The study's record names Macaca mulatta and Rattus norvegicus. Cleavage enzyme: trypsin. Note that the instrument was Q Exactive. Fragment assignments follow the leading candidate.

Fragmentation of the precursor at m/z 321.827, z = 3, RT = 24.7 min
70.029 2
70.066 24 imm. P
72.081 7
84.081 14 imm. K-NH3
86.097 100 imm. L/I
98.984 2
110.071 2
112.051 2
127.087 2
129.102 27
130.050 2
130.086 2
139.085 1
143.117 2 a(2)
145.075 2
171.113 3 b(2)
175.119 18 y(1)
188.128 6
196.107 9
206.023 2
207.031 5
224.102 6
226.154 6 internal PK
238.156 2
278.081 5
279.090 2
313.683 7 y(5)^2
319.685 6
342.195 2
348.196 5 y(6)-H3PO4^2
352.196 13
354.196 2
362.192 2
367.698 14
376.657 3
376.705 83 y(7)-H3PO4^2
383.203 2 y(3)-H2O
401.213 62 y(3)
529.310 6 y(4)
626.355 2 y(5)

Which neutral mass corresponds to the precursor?
Using (m/z − 1.00728) × 3, the mass is 962.459 Da.

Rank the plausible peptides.
* LGS[Phospho]PKPER (confidence 99%)

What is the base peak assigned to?
m/z 86.097 is imm. L/I: the immonium ion of leucine or isoleucine.

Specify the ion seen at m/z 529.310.
Ion y(4) is the peak at m/z 529.310: the last 4 residues (KPER), charge 1+.

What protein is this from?
E3 ligase CCCH-type zinc finger domain-containing protein (EGK_13101, G7NPH6, Macaca mulatta), residues 889 to 896; it is shared, with other genes numbering 1.

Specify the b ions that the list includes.
b2.